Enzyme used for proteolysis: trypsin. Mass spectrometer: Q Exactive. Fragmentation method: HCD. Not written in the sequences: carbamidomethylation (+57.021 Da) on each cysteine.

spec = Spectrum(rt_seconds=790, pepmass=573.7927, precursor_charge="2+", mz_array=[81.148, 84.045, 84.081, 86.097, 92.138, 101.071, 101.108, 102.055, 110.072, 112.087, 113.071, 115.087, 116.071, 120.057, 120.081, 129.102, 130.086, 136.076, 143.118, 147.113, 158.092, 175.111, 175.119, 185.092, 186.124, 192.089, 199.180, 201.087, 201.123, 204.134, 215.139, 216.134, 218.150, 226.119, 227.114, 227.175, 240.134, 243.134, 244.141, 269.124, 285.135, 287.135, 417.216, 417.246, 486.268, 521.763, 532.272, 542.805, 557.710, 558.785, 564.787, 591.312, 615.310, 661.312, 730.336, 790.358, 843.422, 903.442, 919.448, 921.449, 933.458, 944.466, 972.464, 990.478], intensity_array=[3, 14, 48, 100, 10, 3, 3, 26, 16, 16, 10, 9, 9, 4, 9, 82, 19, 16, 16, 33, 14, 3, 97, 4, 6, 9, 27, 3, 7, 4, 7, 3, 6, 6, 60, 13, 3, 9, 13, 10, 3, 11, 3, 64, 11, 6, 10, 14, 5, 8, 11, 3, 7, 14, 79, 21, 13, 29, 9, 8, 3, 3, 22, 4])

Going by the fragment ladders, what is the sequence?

In neutral form, the 2+ precursor at m/z 573.7927 has a mass of 1145.571 Da.

We read the y series from the C-terminus, starting from water plus a proton (19.018):
y1 175.119: +156.101 = R
y3 417.246: +242.127 = possibly E + L/I, or K + N (order not shown)
y4 532.272: +115.026 = perhaps D
y5 661.312: +129.040 = E
y6 790.358: +129.046 = E
y7 903.442: +113.084 = L/I
MH+ exceeds the last y ion by 243.14, corresponding to possibly D + K, or R + S (order not shown)

b series, read from the N-terminus, beginning at a proton (1.007):
b2 244.141: +243.134 = possibly D + K, or R + S (order not shown)
b4 486.268: +242.127 = possibly E + L/I, or K + N (order not shown)
b5 615.310: +129.042 = E
b6 730.336: +115.026 = perhaps D
b7 843.422: +113.086 = L/I
b8 972.464: +129.042 = E
Subtracting water and the last b ion from MH+: 156.10 = R

These steps get as far as {243.134}LEE{115.026}LER, leaving the gaps open. Read L as L or I.

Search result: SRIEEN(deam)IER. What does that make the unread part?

The gap of 243.134 is SR, calculated 243.133.
The gap of 115.026 is N(deam), calculated 115.027.
Whole peptide: calculated 1145.568 Da, measured 1145.571.

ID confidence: 0.99
Fragment assignments: 84.045 is imm E-H2O, 86.097 is imm L/I, 102.055 is imm E, 112.087 is imm R-NH3, 158.092 is y(1)-NH3, 175.119 is y(1), 215.139 is int. IE-CO, 227.114 is b(2)-NH3, 243.134 is int. IE, 244.141 is b(2), 287.135 is y(2)-NH3, 417.246 is y(3), 486.268 is b(4), 521.763 is y(8)-NH3 2+, 532.272 is y(4), 564.787 is precursor-H2O 2+, 615.310 is b(5), 661.312 is y(5), 730.336 is b(6), 790.358 is y(6), 843.422 is b(7), 903.442 is y(7), 944.466 is a(8), 972.464 is b(8)